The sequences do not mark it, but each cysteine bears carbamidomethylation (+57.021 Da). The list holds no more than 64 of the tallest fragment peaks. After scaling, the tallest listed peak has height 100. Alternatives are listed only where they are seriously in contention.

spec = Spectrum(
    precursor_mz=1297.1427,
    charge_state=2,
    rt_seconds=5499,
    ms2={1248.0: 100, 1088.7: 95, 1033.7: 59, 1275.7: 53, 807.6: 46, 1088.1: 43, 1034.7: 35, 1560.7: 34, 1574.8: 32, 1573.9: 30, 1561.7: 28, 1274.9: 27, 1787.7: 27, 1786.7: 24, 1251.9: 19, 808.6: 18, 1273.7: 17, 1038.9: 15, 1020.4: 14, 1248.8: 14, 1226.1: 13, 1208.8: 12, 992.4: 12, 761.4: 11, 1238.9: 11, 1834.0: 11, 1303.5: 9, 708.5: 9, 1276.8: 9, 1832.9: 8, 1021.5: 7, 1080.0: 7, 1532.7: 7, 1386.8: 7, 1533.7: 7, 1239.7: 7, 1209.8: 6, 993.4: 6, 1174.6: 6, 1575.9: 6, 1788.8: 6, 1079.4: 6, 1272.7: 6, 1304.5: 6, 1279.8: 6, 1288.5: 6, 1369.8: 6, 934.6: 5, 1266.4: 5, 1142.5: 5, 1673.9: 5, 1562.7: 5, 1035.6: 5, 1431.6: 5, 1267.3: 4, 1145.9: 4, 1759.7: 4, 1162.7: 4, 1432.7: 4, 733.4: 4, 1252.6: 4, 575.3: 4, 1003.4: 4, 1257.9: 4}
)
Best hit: TMADRGECVPGEQEPEPILIPRV
Confidence: firm
Next best: none
Modified residues: only the fixed ones; Monoisotopic mass: 2592.2676 Da; Precursor mass error: +1.2 ppm; Share of listed intensity explained: 51%; Backbone bonds with an ion: 9 of 22; From protein: Protein AMBP (AMBP, P02760); Location: 181-203; Protein's organism: Homo sapiens; Specificity: one end was not made by the enzyme
Peak labels: b5 = 575.3; a7 = 733.4; b7 = 761.4; y7 = 807.6; y7 isotope = 808.6; a9 = 992.4; b9-NH3 = 1003.4; b9 = 1020.4; b9 isotope = 1021.5; y9 = 1033.7; y9 isotope = 1034.7; y19++ = 1088.1; y10 = 1162.7; b11 = 1174.6; y11-H2O = 1272.7; y11-NH3 = 1273.7; b12 = 1303.5; b12 isotope = 1304.5; b13 = 1431.6; b13 isotope = 1432.7; a14 = 1532.7; b14 = 1560.7; b14 isotope = 1561.7; y14 = 1573.9; y14 isotope = 1574.8; b16 = 1786.7; b16 isotope = 1787.7; y16 = 1832.9; y16 isotope = 1834.0

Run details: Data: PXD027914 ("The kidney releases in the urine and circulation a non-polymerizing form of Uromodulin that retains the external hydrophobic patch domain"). Sample organism: Homo sapiens. Sample details: method: Orbitrap Fusion Lumos, chymotrypsin digest, CID. Proteolysis: chymotrypsin. The peptide ions were fragmented by CID. Low-resolution MS/MS; allow 0.5 m/z on fragment masses.